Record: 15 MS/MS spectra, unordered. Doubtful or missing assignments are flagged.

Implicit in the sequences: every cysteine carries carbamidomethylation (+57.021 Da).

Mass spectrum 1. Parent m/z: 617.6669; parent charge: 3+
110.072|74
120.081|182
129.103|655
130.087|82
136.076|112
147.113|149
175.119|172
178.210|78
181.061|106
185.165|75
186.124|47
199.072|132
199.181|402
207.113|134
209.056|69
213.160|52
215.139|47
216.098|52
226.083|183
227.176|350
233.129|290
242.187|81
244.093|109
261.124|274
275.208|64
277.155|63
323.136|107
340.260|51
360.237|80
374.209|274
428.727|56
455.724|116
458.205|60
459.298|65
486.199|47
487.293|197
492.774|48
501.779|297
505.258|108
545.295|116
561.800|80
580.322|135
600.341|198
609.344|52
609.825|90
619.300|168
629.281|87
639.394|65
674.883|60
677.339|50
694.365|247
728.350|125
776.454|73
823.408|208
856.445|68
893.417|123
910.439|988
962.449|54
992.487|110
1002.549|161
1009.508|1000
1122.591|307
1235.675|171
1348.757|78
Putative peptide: unidentified

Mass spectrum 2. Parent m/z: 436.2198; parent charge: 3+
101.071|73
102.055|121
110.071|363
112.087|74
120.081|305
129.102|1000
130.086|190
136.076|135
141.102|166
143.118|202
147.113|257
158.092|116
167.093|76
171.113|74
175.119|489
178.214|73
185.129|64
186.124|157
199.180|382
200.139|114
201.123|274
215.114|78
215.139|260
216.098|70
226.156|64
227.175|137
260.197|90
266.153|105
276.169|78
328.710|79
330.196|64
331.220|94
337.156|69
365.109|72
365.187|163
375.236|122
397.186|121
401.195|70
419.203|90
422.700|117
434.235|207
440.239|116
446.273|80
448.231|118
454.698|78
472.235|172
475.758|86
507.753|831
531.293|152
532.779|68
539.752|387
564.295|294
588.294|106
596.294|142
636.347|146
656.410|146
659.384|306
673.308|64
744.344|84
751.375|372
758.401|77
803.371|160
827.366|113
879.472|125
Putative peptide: unknown

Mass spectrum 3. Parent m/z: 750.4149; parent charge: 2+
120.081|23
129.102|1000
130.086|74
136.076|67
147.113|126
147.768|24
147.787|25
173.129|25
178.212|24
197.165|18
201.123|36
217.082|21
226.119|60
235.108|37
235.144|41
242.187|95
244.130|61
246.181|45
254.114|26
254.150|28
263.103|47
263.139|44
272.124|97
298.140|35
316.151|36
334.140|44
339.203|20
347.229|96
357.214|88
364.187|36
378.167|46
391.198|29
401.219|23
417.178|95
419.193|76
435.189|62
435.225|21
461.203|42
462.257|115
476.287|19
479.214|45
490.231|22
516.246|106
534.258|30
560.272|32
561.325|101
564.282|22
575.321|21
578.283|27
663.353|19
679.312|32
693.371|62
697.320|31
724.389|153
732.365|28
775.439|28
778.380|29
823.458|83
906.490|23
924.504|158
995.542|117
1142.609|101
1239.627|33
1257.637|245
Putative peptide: unidentified

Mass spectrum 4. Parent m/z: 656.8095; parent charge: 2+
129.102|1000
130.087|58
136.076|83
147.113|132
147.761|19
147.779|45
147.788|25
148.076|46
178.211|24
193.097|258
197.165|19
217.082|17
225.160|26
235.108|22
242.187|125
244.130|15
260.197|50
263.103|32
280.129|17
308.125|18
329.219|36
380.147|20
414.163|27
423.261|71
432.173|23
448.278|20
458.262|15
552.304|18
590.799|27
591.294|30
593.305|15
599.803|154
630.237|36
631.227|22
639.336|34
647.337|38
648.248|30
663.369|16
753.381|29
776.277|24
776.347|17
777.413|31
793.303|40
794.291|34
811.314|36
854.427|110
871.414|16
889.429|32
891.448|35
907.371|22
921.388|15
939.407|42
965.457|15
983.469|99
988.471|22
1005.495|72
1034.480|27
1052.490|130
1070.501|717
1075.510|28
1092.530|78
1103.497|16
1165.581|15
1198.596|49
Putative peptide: unknown

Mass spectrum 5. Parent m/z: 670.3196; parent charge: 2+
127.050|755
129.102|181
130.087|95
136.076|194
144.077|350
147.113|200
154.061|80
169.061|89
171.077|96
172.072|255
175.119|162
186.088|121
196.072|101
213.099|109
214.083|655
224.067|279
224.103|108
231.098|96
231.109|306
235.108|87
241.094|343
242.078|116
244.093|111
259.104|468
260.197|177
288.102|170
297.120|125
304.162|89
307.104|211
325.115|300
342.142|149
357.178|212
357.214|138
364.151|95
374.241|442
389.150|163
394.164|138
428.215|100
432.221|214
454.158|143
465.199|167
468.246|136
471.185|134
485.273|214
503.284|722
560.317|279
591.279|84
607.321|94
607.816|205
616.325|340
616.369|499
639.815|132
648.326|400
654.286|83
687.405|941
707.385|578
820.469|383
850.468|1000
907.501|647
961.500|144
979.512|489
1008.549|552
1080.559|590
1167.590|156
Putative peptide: unidentified

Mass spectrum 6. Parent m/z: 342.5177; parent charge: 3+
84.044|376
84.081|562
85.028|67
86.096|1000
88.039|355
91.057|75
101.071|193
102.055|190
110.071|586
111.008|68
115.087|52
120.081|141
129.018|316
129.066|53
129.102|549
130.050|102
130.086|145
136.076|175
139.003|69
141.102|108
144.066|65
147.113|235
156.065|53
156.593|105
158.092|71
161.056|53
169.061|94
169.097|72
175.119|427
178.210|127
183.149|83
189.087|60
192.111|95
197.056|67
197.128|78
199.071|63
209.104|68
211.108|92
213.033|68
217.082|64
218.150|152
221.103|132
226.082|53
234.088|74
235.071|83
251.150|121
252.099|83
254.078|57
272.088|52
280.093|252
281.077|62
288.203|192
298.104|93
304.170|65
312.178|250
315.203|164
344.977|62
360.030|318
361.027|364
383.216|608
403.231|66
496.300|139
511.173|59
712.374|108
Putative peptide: TS(+79.97)KLLN(+0.98)IR (highly likely, 85%) or T(+79.97)SKLLN(+0.98)IR (less likely, 10%)
Error: -0.5 ppm
Marked peaks (top candidate):
m/z 84.081: immonium K-NH3
m/z 86.096: immonium L/I
m/z 158.092: y1-NH3
m/z 175.119: y1
m/z 288.203: y2
m/z 315.203: y5++
m/z 403.231: y3

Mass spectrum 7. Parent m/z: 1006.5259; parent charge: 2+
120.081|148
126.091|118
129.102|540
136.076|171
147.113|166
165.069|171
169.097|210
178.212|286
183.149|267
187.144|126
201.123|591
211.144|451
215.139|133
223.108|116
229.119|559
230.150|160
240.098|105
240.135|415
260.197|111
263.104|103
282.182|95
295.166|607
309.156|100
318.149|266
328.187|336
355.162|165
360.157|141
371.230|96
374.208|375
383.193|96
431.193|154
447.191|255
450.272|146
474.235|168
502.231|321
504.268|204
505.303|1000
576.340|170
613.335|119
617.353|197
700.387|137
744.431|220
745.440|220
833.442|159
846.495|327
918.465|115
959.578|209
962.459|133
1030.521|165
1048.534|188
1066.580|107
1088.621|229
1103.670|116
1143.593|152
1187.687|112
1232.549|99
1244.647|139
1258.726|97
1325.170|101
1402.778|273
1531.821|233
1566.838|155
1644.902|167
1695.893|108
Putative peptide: GT(+79.97)KLEGSAVEITKLDEIK at M+1 (almost certain, 98%)
Marked peaks:
m/z 129.102: y1-H2O
m/z 147.113: y1
m/z 260.197: y2
m/z 371.230: y3-H2O
m/z 504.268: y4
m/z 617.353: y5
m/z 745.440: y6
m/z 846.495: y7
m/z 959.578: y8
m/z 1088.621: y9
m/z 1187.687: y10
m/z 1258.726: y11
m/z 1402.778: y13
m/z 1531.821: y14
m/z 1644.902: y15

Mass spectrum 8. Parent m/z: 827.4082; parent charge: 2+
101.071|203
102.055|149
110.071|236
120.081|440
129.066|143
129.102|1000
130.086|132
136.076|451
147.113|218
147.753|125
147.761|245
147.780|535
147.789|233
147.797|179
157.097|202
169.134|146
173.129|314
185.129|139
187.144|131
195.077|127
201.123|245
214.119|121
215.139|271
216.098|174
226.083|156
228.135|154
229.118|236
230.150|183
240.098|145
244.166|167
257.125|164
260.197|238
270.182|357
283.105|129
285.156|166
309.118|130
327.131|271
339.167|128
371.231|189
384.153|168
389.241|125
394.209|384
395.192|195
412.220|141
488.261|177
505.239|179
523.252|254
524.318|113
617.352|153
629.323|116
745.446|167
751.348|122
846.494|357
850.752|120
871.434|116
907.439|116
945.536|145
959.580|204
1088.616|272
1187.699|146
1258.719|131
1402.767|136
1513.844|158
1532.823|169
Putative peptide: (+42.01)-EGS(+79.97)AVEITKLDEIK (almost certain, 99%)
Error: +6.6 ppm
Marked peaks:
m/z 102.055: immonium E
m/z 129.102: y1-H2O
m/z 130.086: y1-NH3
m/z 147.113: y1
m/z 260.197: y2
m/z 371.231: y3-H2O
m/z 389.241: y3
m/z 617.352: y5
m/z 745.446: y6
m/z 846.494: y7
m/z 959.580: y8
m/z 1088.616: y9
m/z 1187.699: y10
m/z 1258.719: y11

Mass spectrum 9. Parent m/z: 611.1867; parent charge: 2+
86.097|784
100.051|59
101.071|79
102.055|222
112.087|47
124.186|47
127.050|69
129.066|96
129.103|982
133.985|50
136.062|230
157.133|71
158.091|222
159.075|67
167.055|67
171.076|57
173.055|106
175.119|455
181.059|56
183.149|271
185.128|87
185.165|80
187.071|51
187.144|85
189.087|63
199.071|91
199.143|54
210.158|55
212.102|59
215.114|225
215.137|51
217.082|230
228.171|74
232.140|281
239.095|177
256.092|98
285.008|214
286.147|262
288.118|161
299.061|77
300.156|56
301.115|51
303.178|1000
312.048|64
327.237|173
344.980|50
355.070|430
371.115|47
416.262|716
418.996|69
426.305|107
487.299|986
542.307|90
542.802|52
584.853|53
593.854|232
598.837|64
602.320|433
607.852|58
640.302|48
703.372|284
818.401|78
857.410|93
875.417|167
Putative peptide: none found

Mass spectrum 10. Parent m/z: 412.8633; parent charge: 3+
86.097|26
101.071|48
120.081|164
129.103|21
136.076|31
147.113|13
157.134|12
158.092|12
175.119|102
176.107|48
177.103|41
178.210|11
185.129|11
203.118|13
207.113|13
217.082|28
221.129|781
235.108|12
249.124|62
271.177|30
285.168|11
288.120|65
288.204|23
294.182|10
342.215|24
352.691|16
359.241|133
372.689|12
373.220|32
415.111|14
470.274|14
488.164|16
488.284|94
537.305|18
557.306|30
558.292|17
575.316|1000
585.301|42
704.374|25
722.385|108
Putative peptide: no confident match

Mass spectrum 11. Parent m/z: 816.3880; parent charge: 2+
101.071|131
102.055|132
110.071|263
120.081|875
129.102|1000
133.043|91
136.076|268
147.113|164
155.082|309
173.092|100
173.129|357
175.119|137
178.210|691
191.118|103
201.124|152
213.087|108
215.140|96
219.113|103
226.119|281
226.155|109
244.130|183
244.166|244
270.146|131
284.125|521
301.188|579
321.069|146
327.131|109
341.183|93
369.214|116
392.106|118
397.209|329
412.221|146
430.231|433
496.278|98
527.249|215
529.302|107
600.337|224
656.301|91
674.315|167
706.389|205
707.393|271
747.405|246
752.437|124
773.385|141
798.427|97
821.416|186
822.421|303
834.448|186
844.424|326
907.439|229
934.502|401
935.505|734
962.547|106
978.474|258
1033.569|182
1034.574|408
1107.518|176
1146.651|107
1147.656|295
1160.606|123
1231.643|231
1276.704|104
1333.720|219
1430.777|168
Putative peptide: unknown

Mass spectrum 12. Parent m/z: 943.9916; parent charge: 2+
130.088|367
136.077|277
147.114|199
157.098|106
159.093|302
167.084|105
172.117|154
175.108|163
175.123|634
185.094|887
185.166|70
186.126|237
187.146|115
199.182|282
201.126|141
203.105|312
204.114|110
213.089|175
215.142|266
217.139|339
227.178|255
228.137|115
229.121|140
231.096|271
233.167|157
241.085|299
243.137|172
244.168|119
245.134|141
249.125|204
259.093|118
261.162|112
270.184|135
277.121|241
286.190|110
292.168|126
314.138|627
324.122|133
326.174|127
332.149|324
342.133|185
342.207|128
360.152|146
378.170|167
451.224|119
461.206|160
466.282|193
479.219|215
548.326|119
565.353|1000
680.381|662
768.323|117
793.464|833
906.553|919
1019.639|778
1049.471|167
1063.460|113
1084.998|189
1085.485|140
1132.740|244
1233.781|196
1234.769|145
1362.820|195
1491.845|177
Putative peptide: EALEET(+79.97)LLILDVYKR at M+2 (almost certain, 99%)
Marked peaks:
m/z 136.077: immonium Y
m/z 175.123: y1
m/z 286.190: y2-NH3
m/z 342.207: int(ILD)
m/z 378.170: int(DVY)
m/z 466.282: y3
m/z 548.326: y4-NH3
m/z 565.353: y4
m/z 680.381: y5
m/z 793.464: y6
m/z 906.553: y7
m/z 1019.639: y8

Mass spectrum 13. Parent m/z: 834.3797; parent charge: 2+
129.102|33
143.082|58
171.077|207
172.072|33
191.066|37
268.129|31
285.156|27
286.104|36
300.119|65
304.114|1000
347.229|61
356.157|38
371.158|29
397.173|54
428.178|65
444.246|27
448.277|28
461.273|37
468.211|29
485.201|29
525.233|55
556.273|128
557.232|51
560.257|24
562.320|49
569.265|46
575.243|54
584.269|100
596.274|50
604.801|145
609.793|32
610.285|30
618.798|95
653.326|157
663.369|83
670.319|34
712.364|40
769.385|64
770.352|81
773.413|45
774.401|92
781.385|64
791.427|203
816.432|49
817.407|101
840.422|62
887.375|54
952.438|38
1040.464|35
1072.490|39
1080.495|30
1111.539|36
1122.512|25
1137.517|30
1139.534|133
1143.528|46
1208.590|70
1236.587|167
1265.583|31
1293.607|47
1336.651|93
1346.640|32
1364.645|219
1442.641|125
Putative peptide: not identified

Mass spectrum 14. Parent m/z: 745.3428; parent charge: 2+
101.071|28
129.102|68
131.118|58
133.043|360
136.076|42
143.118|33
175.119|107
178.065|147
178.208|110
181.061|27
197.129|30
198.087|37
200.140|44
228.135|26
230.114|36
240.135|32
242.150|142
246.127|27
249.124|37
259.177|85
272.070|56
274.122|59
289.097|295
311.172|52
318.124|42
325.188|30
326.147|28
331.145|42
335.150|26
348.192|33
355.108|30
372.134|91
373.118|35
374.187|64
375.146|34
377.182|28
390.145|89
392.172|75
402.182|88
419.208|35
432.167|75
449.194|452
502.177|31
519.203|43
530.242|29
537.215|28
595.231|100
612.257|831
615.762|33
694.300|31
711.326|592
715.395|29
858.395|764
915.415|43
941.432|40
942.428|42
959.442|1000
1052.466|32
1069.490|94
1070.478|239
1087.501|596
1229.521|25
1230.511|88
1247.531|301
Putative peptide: none found

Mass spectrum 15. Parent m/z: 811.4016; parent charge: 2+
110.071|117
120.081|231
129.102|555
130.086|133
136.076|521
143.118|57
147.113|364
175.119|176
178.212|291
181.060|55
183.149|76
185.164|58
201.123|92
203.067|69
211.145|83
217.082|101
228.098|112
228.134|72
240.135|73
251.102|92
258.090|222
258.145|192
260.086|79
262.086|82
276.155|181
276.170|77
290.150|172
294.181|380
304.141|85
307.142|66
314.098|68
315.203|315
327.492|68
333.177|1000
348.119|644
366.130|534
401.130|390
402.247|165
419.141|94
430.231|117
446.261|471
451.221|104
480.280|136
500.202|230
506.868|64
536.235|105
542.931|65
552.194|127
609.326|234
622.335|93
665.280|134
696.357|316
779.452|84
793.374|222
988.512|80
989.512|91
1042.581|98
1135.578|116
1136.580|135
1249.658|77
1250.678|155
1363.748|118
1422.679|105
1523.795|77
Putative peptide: no peptide assigned

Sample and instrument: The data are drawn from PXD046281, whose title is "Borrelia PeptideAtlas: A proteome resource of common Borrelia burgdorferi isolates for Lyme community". The sample was obtained from Borreliella burgdorferi.